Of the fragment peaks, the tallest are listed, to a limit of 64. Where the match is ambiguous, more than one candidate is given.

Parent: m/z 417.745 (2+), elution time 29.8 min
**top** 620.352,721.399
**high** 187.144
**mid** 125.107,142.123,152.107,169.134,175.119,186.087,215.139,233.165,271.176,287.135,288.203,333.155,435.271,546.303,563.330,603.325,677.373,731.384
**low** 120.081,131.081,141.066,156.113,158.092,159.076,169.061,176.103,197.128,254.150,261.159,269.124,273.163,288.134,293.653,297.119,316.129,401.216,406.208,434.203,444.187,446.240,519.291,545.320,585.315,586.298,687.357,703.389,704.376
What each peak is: 175.119 is y1, 288.203 is y2, 435.271 is y3, 563.330 is y4, 620.352 is y5, 721.399 is y6, 215.139 is b2, 158.092 is y1-NH3, 271.176 is y2-NH3, 545.320 is y4-H2O, 546.303 is y4-NH3, 603.325 is y5-NH3, 703.389 is y6-H2O, 704.376 is y6-NH3, 197.128 is b2-H2O, 254.150 is b3-H2O, 187.144 is a2, 131.081 is int(TG-CO), 141.066 is int(TG-H2O), 159.076 is int(TG), 186.087 is int(GQ), 233.165 is int(FI-CO), 261.159 is int(FI), 269.124 is int(TGQ-H2O), 287.135 is int(TGQ), 333.155 is int(GQF), 434.203 is int(TGQF), 446.240 is int(GQFI), 120.081 is immonium F
Peptide call: LTGQFIR
Confidence in the match: very high, 99%
Modifications: none | Formula: C38H63N11O10 | Calculated monoisotopic mass: 833.4759 Da | Explained intensity: 82% | Order not shown by the fragments: none

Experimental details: Proteolysis: trypsin. The measurements were made on Orbitrap Fusion.